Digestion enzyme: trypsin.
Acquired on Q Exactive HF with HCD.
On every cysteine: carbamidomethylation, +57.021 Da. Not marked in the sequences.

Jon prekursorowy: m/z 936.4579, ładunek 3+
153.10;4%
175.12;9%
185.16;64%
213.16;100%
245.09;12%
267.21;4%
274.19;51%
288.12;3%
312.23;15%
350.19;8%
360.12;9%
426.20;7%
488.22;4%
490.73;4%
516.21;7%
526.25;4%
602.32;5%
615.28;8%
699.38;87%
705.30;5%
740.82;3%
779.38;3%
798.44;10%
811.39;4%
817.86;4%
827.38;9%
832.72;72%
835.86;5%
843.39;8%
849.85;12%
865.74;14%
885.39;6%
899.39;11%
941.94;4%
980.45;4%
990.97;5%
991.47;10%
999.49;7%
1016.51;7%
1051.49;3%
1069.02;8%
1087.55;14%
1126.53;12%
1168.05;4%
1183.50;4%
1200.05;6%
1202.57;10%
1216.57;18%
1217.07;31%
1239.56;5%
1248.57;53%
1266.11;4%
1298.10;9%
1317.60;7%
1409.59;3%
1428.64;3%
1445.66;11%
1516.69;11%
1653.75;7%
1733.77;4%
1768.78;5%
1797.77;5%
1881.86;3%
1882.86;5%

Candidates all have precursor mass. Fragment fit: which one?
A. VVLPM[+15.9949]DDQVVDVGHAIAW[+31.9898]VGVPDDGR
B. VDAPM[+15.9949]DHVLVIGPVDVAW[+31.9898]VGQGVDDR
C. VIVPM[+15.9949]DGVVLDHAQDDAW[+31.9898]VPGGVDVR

Option C. Matched b and y ion counts: 7 for A, 1 for B and 24 for C.

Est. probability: 0.90
Peak annotations: 175.12 y1, 185.16 a2, 213.16 b2, 245.09 internal-PM[+15.9949], 274.19 y2, 312.23 b3, 350.19 y7^2+, 360.12 internal-PM[+15.9949]D, 426.20 internal-PGGVD, 516.21 internal-PM[+15.9949]DGV, 602.32 y6, 615.28 internal-PM[+15.9949]DGVV, 699.38 y7, 798.44 y8, 827.38 y15^2+, 832.72 y23^3+, 865.74 y24^3+, 990.97 y18^2+, 991.47 y18^2+ 13C, 999.49 y9-NH3, 1016.51 y9, 1069.02 y20^2+, 1087.55 y10, 1126.53 y21^2+, 1168.05 y22-CH4SO^2+, 1200.05 y22^2+, 1202.57 y11, 1216.57 y23-CH4SO^2+, 1217.07 y23-CH4SO^2+ 13C, 1239.56 y23-H2O^2+, 1248.57 y23^2+, 1266.11 y24-CH4SO^2+, 1298.10 y24^2+, 1317.60 y12, 1428.64 y13-NH3, 1445.66 y13, 1516.69 y14, 1653.75 y15, 1768.78 y16, 1881.86 y17, 1882.86 y17 13C